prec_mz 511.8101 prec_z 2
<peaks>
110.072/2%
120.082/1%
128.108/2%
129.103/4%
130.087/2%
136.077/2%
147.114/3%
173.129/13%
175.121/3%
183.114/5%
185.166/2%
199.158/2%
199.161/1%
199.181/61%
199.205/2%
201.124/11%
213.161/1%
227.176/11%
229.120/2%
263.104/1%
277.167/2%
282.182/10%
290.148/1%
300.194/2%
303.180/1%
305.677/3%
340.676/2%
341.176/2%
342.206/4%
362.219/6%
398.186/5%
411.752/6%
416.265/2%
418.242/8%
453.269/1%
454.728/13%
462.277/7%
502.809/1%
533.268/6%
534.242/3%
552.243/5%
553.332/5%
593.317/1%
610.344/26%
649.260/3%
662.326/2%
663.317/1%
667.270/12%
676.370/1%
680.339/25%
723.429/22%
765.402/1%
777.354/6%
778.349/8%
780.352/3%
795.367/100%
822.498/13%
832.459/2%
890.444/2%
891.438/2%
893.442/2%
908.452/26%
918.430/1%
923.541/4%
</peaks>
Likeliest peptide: VTVLGHLQR
P(correct): 0.99
Modifications: none | Elemental formula: C45H79N15O12 | Calculated mass: 1021.6033 Da | Matched intensity: 30% | Organism: Acididesulfobacillus acetoxydans | Order not shown by the fragments: none
Annotation:
* 110.072 = H immonium
* 173.129 = a2
* 175.121 = y1
* 183.114 = b2-H2O
* 201.124 = b2
* 277.167 = y4(2+)
* 282.182 = b3-H2O
* 300.194 = b3
* 303.180 = y2
* 305.677 = y5(2+)
* 362.219 = y6(2+)
* 411.752 = y7(2+)
* 416.265 = y3
* 453.269 = y8-H2O(2+)
* 462.277 = y8(2+)
* 502.809 = precursor-H2O(2+)
* 553.332 = y4
* 593.317 = y5-NH3
* 610.344 = y5
* 723.429 = y6
* 822.498 = y7
* 923.541 = y8
Probable co-eluting peptide: IIDFDRDK [z=2] - y1 147.114, b2 227.176, b3 342.206, y3 418.242, y4 533.268, y5 680.339, y6 795.367, y7 908.452

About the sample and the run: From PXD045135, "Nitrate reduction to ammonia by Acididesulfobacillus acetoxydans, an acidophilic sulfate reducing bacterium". The sample originates from Acididesulfobacillus acetoxydans. Experimental condition: strain: DSM 29876; material: cells; medium: anoxic basal medium with glycerol and yeast extract; time: mid-exponential phase; treatment: nitrate as electron acceptor (20 mM nitrate). The protease used was trypsin. Instrument: Orbitrap Exploris 480; fragmentation: HCD.